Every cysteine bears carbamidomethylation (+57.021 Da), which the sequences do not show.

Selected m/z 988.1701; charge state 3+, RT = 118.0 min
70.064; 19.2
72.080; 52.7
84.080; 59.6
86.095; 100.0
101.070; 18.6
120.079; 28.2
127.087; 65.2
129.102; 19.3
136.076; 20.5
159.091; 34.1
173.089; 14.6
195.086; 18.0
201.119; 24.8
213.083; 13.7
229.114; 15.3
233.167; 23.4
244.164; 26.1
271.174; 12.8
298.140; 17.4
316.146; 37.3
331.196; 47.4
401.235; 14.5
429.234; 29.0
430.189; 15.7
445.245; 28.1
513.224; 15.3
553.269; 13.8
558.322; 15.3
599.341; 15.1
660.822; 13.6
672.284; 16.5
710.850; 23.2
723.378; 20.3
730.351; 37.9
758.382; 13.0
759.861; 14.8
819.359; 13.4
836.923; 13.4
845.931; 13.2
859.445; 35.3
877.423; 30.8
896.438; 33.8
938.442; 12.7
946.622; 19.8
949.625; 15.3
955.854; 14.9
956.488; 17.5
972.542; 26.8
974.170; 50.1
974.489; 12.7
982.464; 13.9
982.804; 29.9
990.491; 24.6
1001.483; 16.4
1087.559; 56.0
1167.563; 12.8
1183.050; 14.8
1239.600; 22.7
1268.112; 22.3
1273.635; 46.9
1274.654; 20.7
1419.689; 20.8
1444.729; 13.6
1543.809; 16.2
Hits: {"GHAYTSLFIDSQVVK[Carbamyl]WDIETAINSPK": "90%"}
Modifications: carbamylation on K15; Formula: C134H204N34O42; Mass error: +0.4 ppm; Share of listed intensity explained: 55%; Cleavages seen: 17 of 25; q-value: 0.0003; Protein's organism: Haloferax mediterranei; Precursor neutral mass: 2961.488 Da; Residues whose order the peaks leave open: G1-H2, A3-L7, S11-Q12, E19-T20, P25-K26
Peak annotations:
imm L/I 86.095
imm K-NH3 84.080
y_10 1087.559
imm V 72.080
y_3 331.196
y_11 1273.635
b_7 730.351
y_8 859.445
imm W 159.091
b_8 877.423
imm F 120.079
y_4 445.245
y_9 972.542
y_2 244.164
b_9 990.491
b_13 1419.689
imm Y 136.076
y_1-H2O 129.102
imm P 70.064
imm Q 101.070
b_2 195.086
y_13 1543.809
internal-DSQV 430.189
y_5 558.322
b_10 2+ 553.269
b_12 2+ 660.822
y_12 1444.729
b_15-NH3 2+ 836.923
b_20 2+ 1167.563
internal-VK[Carbamyl] 271.174

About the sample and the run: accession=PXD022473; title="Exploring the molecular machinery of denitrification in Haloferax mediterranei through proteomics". This sample is of Haloferax mediterranei ATCC 33500 origin. Sample conditions: strain: R-4 (ATCC 33500); material: membrane fraction (detergent micelles); genotype: wild type; treatment: anaerobic with 50 mM nitrate (denitrifying); time: 6 days anaerobic incubation; medium: 20% salt water with 0.5% yeast extract; extract: Triton X-100 solubilised membrane proteins; method: reversed-phase peptide LC, positive ESI QTOF, Auto MS/MS. The proteins underwent trypsin digestion. Peptides were fragmented with CID.